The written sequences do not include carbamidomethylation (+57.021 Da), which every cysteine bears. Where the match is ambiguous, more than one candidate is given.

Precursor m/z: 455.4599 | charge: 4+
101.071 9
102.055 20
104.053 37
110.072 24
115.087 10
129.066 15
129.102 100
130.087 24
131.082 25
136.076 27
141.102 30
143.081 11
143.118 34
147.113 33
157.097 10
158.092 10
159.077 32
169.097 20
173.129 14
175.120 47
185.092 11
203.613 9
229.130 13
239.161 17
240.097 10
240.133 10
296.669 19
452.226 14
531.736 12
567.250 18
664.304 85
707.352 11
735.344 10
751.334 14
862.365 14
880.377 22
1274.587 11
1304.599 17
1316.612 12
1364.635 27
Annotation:
y1	147.11
y5(2+)	296.67
y6	707.35
b2	169.10
b3	240.13
b7	664.30
b9	880.38
y1-H2O	129.10
y1-NH3	130.09
b9-H2O	862.37
a2	141.10
imm. E	102.06
imm. M	104.05
imm. H	110.07
Likeliest peptide: PAAGHTEESMTDDKTTK (90%)
Chemical formula: C73H119N21O31S
Calculated monoisotopic mass: 1817.8102 Da
Share of listed intensity explained: 51%
Bond coverage: 7 of 16
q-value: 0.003
Specificity: one end was not made by the enzyme
Residues whose order the peaks leave open: P1-A2, G4-E7, E8-S9, M10-T11, D13-T16

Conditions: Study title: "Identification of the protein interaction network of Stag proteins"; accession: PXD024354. Organism: Homo sapiens. Conditions of this sample: strain: HCT116 RAD21-mAID-mClover OsTIR1; material: chromatin-bound protein immunoprecipitate. Proteolysis was carried out with trypsin. MS instrument: Q Exactive. Fragment m/z values are singly charged equivalents where a charge could be assigned, and as recorded otherwise.